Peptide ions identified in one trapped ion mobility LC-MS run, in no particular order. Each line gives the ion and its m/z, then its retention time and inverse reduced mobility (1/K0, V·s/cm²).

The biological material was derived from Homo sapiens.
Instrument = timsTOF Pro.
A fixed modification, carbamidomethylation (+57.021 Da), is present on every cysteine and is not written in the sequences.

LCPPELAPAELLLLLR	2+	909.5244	109.0	1.149
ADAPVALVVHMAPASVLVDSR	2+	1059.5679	83.4	1.299
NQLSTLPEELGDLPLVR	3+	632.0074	90.2	0.917
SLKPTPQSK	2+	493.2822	1.4	0.850
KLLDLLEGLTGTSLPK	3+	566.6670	92.9	0.888
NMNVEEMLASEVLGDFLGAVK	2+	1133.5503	113.1	1.267
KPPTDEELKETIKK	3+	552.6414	23.8	0.833
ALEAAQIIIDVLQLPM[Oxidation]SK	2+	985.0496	108.5	1.194
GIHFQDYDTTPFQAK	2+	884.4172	54.3	1.126
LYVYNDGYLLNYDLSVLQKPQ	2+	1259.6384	94.9	1.331
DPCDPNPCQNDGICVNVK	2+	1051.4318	48.1	1.179
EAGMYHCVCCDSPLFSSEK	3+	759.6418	51.7	0.916
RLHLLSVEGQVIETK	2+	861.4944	49.0	1.162
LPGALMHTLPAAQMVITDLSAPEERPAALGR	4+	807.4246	91.3	1.042
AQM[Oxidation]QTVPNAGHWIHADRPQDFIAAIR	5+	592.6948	65.8	0.923
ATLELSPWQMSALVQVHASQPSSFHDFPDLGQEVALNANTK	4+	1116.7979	96.2	1.184
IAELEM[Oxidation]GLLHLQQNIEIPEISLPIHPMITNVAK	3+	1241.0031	102.6	1.302
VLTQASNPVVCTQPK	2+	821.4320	39.3	1.062
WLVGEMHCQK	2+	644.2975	35.9	0.969
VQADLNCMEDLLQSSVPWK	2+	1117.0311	97.3	1.278
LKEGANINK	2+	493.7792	8.6	0.830